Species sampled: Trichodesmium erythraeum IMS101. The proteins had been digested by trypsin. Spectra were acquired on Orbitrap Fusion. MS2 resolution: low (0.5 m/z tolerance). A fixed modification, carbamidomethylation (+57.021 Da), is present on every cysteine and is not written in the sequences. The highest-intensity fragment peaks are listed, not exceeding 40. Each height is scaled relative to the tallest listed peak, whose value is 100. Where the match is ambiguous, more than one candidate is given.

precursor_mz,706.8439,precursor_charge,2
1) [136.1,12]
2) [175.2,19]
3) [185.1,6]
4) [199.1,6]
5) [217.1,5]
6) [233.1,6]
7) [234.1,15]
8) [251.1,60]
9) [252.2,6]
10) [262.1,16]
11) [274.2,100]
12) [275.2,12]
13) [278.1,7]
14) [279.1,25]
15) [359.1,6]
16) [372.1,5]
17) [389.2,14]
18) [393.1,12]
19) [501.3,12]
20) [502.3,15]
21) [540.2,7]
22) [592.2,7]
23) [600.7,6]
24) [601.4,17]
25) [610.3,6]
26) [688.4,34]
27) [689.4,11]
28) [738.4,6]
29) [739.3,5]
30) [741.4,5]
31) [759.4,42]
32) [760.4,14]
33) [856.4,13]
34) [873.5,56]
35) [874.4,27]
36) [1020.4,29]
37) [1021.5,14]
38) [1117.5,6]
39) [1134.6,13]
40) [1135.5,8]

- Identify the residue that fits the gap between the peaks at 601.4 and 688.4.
  The gap amounts to 87.0; the matching residue is serine (S) at residue mass 87.0.

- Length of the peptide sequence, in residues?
  The peptide has 12 residues.

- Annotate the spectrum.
  136.1 -> Y immonium, 175.2 -> y1, 251.1 -> a2, 274.2 -> y2, 279.1 -> b2, 372.1 -> y3-NH3, 389.2 -> y3, 393.1 -> b3, 502.3 -> y4, 540.2 -> b4, 601.4 -> y5, 688.4 -> y6, 689.4 -> y6 iso1, 741.4 -> y7-H2O, 759.4 -> y7, 760.4 -> y7 iso1, 856.4 -> y8-NH3, 873.5 -> y8, 874.4 -> y8 iso1, 1020.4 -> y9, 1021.5 -> y9 iso1, 1117.5 -> y10-NH3, 1134.6 -> y10, 1135.5 -> y10 iso1

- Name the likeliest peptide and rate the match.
  DYNFNASVIDVR
ID confidence: 99%
Alternative assignments: none in contention

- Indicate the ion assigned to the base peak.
  Identity of m/z 274.2: y2 - the last 2 residues (VR), charge 1+.

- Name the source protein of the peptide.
  Pyruvate/2-oxoglutarate dehydrogenase complex,dihydrolipoamide dehydrogenase (E3) component (Tery_2251, Q112U4), residues 161 to 172.